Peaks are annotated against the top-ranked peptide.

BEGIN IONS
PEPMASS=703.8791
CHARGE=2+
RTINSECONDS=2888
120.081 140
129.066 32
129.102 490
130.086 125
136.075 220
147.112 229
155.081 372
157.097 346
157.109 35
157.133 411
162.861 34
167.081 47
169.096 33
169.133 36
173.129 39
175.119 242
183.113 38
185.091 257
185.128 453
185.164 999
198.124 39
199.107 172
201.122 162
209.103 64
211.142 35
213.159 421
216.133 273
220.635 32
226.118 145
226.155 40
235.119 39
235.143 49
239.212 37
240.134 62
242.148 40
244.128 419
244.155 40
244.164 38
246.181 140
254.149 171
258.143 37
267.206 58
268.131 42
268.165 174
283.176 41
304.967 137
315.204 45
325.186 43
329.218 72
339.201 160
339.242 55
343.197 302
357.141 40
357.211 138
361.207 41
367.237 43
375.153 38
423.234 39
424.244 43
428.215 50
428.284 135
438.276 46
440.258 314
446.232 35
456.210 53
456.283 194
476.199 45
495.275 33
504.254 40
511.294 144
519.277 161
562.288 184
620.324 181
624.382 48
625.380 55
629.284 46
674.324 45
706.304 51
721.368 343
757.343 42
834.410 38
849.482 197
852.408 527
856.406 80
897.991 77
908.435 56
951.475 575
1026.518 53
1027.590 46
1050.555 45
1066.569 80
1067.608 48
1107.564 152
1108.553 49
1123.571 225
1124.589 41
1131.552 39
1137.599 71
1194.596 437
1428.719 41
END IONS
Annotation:
- y1-18, 129.102
- y1-17, 130.086
- y1, 147.112
- a2, 185.164
- b2, 213.159
- int(SGV-18), 226.118
- int(LSG-18), 240.134
- int(SGV), 244.128
- y2, 246.181
- int(LSG), 258.143
- a4, 329.218
- b4-18, 339.201
- y3-18, 343.197
- b4, 357.211
- y3, 361.207
- a5, 428.284
- b5, 456.283
- y5, 519.277
- y6, 620.324
- y7, 721.368
- y8, 852.408
- y9, 951.475
- y10, 1050.555
- y11, 1107.564
- y12, 1194.596
Putative peptide: VLSGVVMTTGTDVK
Probability correct: 99%
Could also be: none
Molecular formula: C60H107N15O21S; Precursor error: -3.6 ppm; Cleavages seen: 11 of 13; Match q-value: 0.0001; Source protein: Double-stranded RNA-specific editase 1 (Adarb1, Q91ZS8); Protein positions: 351-364; Observed mass: 1405.744 Da; Residues whose order the peaks leave open: V1-L2, G10-T11

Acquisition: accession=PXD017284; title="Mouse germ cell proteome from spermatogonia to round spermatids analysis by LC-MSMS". Source organism: Mus musculus. Sample details: material: male germ cells; fraction: fraction 3. The digesting enzyme was trypsin. Data were collected with HCD fragmentation on Q Exactive HF.